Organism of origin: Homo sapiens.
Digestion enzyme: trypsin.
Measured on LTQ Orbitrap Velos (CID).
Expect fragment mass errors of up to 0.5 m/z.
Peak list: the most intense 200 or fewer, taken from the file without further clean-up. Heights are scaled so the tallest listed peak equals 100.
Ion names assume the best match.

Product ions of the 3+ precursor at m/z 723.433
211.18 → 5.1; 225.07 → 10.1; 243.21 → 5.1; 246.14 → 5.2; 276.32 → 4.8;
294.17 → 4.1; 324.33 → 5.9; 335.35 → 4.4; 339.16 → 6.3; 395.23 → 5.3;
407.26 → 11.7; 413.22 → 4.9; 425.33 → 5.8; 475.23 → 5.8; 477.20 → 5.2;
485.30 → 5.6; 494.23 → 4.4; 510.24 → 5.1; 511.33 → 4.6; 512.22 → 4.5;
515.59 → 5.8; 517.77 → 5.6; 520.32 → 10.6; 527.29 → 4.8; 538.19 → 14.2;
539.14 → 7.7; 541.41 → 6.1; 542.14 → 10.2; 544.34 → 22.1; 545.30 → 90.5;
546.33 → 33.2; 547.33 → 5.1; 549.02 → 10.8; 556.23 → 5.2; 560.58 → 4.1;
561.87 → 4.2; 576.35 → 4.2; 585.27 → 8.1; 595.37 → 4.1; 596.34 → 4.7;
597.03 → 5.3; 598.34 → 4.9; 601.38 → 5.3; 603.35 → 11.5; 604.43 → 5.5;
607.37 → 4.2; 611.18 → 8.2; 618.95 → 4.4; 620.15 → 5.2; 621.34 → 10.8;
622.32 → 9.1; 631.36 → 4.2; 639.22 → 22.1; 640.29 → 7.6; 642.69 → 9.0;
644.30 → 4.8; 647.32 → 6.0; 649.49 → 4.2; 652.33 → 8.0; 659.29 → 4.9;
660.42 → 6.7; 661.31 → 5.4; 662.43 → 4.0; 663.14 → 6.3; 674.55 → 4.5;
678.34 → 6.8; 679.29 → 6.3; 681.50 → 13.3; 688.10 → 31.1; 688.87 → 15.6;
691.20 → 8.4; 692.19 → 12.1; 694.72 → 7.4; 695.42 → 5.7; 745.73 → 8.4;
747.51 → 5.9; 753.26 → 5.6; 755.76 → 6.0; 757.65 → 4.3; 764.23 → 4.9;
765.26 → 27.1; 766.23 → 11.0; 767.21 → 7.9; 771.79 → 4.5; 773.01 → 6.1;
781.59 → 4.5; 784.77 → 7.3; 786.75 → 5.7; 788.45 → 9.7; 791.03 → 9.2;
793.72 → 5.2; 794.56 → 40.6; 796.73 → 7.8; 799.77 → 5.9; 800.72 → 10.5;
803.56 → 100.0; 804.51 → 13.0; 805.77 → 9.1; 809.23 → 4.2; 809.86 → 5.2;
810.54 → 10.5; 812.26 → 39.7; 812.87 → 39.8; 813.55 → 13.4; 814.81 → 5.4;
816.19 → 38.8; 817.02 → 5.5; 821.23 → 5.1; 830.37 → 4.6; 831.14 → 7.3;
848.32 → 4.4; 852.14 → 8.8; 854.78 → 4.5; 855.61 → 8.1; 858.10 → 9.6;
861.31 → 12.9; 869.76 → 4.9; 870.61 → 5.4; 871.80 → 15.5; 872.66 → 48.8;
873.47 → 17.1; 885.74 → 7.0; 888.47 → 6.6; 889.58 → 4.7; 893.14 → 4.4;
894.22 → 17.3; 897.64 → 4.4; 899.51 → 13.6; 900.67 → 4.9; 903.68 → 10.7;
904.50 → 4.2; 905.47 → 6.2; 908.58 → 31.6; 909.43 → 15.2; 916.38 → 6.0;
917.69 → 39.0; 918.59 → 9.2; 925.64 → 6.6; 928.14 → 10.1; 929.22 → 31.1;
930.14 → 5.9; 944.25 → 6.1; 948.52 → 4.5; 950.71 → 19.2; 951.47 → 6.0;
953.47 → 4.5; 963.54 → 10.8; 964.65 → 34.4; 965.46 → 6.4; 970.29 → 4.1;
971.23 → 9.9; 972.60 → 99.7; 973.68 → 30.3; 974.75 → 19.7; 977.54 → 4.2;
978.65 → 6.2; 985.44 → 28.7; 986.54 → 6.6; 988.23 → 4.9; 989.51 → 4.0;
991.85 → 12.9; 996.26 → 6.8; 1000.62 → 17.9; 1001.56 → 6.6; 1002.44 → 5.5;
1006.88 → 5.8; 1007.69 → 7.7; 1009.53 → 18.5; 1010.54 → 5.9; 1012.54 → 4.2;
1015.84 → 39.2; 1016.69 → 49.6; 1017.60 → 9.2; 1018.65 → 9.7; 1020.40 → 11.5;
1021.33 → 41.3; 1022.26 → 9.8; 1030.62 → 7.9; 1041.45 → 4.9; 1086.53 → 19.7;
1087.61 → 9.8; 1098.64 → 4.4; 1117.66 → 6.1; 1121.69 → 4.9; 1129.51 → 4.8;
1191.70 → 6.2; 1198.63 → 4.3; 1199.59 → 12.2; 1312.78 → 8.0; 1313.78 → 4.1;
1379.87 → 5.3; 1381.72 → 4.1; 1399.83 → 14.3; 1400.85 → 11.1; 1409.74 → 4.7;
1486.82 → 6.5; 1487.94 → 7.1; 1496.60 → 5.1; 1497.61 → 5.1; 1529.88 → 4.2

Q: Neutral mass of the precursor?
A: 2167.277 Da, where the mass equals 3 times (m/z − 1.00728).

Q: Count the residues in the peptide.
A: 20 residues.

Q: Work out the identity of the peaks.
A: b15-H2O^2 803.56 | y18^2 972.60 | y5 545.30 | y16^2 872.66 | y9 1021.33 | b15^2 812.87 | y19^2 1015.84 | b17^2 917.69 | y15^2 816.19 | y5 iso1 546.33 | b17-H2O^2 908.58 | y17^2 929.22 | y14^2 765.26 | b6 639.22 | y8 950.71 | b19^2 1009.53 | b19-H2O^2 1000.62 | b5 538.19 | b16^2 861.31 | b6-H2O 621.34 | b15^3 542.14 | b2 225.07 | y9 iso1 1022.26 | b6 iso1 640.29 | y11 1191.70 | b9 977.54 | y14 1529.88

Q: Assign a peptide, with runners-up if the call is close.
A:
1) HSSLITPLQAVAQR[+6.0201]DPIIAK[+4.0251] (confidence 99%)

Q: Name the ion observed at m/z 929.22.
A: m/z 929.22 corresponds to y17^2, i.e. the last 17 residues (LITPLQAVAQRDPIIAK), charge 2+.

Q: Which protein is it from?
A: DNA-dependent protein kinase catalytic subunit (PRKDC, P78527), residues 2787 to 2806.

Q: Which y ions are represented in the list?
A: y5, y8, y9, y11, y14, y15, y16, y17, y18 and y19.